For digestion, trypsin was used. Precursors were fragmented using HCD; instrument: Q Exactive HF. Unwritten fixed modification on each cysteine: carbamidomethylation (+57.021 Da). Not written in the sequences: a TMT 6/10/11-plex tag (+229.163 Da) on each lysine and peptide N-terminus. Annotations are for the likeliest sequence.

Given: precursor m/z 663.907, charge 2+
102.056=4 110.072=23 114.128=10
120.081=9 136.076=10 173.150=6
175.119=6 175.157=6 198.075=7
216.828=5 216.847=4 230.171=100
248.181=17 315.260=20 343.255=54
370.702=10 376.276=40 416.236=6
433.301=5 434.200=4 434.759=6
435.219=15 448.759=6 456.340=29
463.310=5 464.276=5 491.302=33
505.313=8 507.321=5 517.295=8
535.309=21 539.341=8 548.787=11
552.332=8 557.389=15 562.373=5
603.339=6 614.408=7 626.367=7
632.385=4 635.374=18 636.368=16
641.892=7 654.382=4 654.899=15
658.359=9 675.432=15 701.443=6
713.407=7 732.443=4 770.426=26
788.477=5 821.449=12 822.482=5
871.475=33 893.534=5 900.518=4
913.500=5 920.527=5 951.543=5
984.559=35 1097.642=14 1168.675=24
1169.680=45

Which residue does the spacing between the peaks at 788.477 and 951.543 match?
A residue mass of 163.063, that of tyrosine (Y), matches the observed gap of 163.066.

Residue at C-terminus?
Lysine (K)

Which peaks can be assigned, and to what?
230.171 → tag ion
343.255 → b(1)+
376.276 → y(1)+
984.559 → y(7)+
871.475 → y(6)+
456.340 → b(2)+
770.426 → y(5)+
315.260 → a(1)+
557.389 → b(3)+
654.899 → prec-H2O++
136.076 → Imm-Y
539.341 → y(2)+
614.408 → b(4)+
713.407 → y(4)+
626.367 → y(3)+
701.443 → b(5)+
951.543 → b(7)+
788.477 → b(6)+

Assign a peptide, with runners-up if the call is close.
LLTGSSYK
Match confidence: 99%
Alternative assignments: -